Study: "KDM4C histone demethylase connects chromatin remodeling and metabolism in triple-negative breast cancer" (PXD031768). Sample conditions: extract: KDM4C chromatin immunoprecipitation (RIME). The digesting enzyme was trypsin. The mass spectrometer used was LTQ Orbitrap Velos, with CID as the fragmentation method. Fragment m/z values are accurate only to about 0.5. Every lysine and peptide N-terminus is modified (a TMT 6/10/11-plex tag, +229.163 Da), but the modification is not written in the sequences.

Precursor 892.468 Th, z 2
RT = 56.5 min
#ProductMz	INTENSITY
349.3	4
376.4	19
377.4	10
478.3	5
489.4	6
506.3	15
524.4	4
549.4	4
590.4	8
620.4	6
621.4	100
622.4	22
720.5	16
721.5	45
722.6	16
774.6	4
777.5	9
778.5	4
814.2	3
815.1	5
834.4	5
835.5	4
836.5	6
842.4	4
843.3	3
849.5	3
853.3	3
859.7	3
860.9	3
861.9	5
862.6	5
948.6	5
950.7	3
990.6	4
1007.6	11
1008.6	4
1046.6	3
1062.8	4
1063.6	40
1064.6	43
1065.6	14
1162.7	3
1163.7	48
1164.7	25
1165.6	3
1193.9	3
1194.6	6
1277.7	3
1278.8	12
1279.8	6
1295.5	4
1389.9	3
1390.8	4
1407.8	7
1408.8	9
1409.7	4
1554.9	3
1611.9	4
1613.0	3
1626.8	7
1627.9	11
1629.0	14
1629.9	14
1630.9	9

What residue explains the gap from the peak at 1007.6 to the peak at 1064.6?
The observed gap, 57.0, agrees with the residue mass of glycine (G), 57.0.

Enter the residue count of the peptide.
12 residues long.

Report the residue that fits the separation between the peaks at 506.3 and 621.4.
A gap of 115.1 fits aspartate (D), residue mass 115.0.

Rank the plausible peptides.
FEDVGGNDMTLK - 99%

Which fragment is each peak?
a_1 at 349.3; y_1 at 376.4; b_1 at 377.4; a_2 at 478.3; y_2 at 489.4; b_2 at 506.3; y_3 at 590.4; b_3 at 621.4; b_3 M+1 at 622.4; b_4 at 720.5; y_4 at 721.5; y_4 M+1 at 722.6; b_5 at 777.5; b_5 M+1 at 778.5; b_6 at 834.4; b_6 M+1 at 835.5; y_5 at 836.5; b_7 at 948.6; y_6 at 950.7; y_7-NH3 at 990.6; y_7 at 1007.6; y_7 M+1 at 1008.6; b_8 at 1063.6; y_8 at 1064.6; y_8 M+1 at 1065.6; y_9 at 1163.7; y_9 M+1 at 1164.7; b_9 at 1194.6; b_10-H2O at 1277.7; y_10 at 1278.8; y_10 M+1 at 1279.8; b_10 at 1295.5; y_11-H2O at 1389.9; y_11 at 1407.8; b_11 at 1408.8; b_11 M+1 at 1409.7

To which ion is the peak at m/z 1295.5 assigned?
Ion: b_10. m/z: 1295.5. Corresponds to the first 10 residues (FEDVGGNDMT), charge 1+.

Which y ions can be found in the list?
y1, y2, y3, y4, y5, y6, y7, y8, y9, y10 and y11.